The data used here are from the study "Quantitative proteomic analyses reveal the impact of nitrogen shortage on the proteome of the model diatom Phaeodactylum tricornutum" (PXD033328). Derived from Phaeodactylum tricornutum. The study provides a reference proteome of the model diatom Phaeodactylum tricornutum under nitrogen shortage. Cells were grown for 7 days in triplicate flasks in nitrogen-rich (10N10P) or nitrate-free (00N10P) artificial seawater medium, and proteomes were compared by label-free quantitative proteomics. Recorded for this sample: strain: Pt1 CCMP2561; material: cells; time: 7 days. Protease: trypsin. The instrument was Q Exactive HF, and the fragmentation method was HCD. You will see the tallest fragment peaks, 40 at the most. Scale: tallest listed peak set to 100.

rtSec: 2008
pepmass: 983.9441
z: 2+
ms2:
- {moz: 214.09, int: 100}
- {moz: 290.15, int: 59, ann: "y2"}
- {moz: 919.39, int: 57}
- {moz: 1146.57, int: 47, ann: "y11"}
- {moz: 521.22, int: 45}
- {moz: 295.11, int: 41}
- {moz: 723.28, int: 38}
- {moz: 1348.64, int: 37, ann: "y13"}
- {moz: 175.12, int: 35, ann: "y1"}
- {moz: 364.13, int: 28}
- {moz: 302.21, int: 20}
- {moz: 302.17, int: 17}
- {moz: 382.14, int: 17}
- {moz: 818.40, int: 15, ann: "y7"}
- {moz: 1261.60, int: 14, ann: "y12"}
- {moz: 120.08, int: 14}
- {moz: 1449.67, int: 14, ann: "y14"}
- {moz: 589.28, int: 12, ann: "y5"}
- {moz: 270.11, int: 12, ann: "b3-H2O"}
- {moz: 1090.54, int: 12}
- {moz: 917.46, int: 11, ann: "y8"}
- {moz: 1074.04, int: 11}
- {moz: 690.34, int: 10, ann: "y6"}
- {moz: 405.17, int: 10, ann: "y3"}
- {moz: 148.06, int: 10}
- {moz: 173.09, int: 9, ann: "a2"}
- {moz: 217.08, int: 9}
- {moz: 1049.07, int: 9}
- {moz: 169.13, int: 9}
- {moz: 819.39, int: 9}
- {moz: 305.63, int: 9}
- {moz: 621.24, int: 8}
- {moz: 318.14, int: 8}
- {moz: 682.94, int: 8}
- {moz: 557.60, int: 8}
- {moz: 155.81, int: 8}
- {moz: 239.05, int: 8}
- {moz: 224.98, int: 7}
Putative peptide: EASETTSDGTAVQTAIDDR
P(correct): 99%
Modified residues: none
Molecular formula: C77H127N23O37
Share of listed intensity explained: 36%
Bond coverage: 11 of 18
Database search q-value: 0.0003
Species: Phaeodactylum tricornutum
Measured neutral mass: 1965.874 Da
Apparently also in the isolation window: FM(ox)SVSSTYEPVSDGSDDK, charge 2, m/z 983.91; its peaks: b2 295.11, b3 382.14, y5 521.22, y7 723.28, b8 919.39